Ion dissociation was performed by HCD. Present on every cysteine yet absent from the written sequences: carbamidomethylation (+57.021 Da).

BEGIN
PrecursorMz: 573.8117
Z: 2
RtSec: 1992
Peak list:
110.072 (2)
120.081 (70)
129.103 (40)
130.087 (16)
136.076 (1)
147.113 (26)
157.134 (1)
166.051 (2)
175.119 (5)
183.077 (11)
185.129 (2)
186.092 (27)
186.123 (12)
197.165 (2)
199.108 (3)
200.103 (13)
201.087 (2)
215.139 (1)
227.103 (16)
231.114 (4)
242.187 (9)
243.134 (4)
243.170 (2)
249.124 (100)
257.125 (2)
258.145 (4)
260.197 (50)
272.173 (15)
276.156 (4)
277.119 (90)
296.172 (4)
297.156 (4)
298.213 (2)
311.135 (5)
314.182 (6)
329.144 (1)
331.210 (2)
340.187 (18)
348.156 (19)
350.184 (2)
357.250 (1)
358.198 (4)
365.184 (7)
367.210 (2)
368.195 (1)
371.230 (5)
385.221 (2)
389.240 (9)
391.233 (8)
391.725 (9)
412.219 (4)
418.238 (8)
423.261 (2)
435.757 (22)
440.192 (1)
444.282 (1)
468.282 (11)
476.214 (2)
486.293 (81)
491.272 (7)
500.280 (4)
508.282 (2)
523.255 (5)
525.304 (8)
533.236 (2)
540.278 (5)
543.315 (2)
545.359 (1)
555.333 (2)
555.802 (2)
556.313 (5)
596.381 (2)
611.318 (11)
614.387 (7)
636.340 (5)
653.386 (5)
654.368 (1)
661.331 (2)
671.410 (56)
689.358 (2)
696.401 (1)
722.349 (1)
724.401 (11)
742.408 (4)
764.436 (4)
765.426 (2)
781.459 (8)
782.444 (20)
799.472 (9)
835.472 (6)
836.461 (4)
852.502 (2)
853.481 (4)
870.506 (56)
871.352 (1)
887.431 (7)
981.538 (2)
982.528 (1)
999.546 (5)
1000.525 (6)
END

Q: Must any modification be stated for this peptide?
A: No reportable modification.

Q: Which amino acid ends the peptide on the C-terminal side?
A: Lysine, symbol K.

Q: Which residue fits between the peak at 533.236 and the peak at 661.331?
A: The peaks are 128.095 apart, matching lysine (K) with residue mass 128.095.

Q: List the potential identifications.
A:
1) FEAQGKPELK (99%)

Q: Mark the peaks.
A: 120.081 [immonium F] | 129.103 [y1-H2O] | 130.087 [y1-NH3] | 147.113 [y1] | 183.077 [internal-EA-H2O] | 186.123 [internal-GK] | 199.108 [internal-PE-CO] | 200.103 [internal-AQ] | 201.087 [internal-EA] | 215.139 [internal-EL-CO] | 227.103 [internal-PE] | 242.187 [y2-H2O] | 243.134 [internal-EL] | 243.170 [y2-NH3] | 249.124 [a2] | 257.125 [internal-AQG] | 260.197 [y2] | 277.119 [b2] | 311.135 [internal-EAQ-H2O] | 314.182 [internal-QGK] | 329.144 [internal-EAQ] | 340.187 [internal-PEL] | 348.156 [b3] | 371.230 [y3-H2O] | 385.221 [internal-AQGK] | 389.240 [y3] | 391.233 [y7-H2O++] | 391.725 [y7-NH3++] | 412.219 [internal-GKPE] | 435.757 [y8++] | 468.282 [y4-H2O] | 476.214 [b4] | 486.293 [y4] | 491.272 [y9-H2O++] | 500.280 [y9++] | 533.236 [b5] | 596.381 [y5-H2O] | 614.387 [y5] | 661.331 [b6] | 671.410 [y6] | 781.459 [y7-H2O] | 782.444 [y7-NH3] | 799.472 [y7] | 852.502 [y8-H2O] | 853.481 [y8-NH3] | 870.506 [y8] | 887.431 [b8] | 981.538 [y9-H2O] | 982.528 [y9-NH3] | 999.546 [y9]